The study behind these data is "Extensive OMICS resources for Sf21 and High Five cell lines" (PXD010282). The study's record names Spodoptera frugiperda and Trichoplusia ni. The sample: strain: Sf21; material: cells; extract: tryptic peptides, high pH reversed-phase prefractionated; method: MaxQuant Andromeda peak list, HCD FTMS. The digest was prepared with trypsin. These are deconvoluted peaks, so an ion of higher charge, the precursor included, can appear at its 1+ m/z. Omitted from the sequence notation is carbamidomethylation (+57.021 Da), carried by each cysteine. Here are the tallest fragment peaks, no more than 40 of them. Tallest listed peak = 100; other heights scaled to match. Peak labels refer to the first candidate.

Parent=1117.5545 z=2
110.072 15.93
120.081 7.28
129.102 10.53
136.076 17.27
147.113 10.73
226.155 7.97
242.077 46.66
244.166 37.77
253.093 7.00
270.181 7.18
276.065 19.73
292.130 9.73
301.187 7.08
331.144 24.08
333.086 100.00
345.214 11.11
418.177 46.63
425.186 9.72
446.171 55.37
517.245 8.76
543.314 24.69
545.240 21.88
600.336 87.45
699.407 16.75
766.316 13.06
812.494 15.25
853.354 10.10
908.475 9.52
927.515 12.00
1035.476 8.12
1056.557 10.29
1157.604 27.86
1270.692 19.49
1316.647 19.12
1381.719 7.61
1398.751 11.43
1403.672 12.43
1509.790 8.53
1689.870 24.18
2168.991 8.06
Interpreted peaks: 333.086 b(3) | 600.336 y(6) | 446.171 b(4) | 418.177 a(4) | 244.166 y(2) | 1157.604 y(11) | 543.314 y(5) | 1689.870 y(15) | 331.144 internal-CGL | 545.240 b(5) | 276.065 b(2) | 1270.692 y(12) | 136.076 immonium Y | 699.407 y(7) | 812.494 y(8) | 927.515 y(9) | 1398.751 y(13) | 345.214 y(3) | 147.113 y(1) | 129.102 y(1)-H2O | 1056.557 y(10) | 292.130 internal-YQ | 517.245 a(5) | 1509.790 y(14)-NH3 | 226.155 y(2)-H2O | 1381.719 y(13)-NH3 | 270.181 internal-GLV
Suggested sequence: DCGLVYQQLTEDLVGPTTPK
Posterior probability: 99%
Other possibilities: -
Elemental formula: C97H156N24O34S | Monoisotopic mass: 2233.0936 Da | Observed mass: 2233.094 Da | Stretches of unproven order: D1-C2, Y6-Q7, P16-T17